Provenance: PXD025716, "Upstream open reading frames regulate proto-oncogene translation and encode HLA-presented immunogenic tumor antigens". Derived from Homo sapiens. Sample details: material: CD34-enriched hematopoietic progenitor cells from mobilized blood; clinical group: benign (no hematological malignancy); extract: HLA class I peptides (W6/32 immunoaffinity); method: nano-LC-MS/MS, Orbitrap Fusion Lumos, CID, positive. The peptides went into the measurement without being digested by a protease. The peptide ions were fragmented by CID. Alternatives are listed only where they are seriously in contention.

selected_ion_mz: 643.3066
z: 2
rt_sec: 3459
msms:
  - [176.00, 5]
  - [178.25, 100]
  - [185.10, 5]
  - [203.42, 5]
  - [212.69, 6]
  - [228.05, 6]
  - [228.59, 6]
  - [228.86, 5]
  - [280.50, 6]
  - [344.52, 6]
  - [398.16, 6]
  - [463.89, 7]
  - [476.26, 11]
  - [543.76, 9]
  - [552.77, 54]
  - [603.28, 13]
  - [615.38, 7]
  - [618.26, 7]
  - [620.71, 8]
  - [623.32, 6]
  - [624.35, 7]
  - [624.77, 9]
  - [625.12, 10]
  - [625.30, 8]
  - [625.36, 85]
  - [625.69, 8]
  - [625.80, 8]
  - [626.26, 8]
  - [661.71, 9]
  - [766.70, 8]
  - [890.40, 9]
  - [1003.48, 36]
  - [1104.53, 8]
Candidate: RETESTWLTY (0.90)
Modifications: none
Calculated monoisotopic mass: 1284.5986 Da
Precursor error: +0.0 ppm
Intensity explained: 24%
Cleavages seen: 3 of 9
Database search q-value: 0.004
Protein: Brain and acute leukemia cytoplasmic protein (BAALC, Q8WXS3)
Residues: 21-30
Species: Homo sapiens
Residues whose order the peaks leave open: R1-W7
Peaks accounted for:
mz,ion
543.76,b9-H2O++
552.77,b9++
890.40,b7+
1003.48,b8+
1104.53,b9+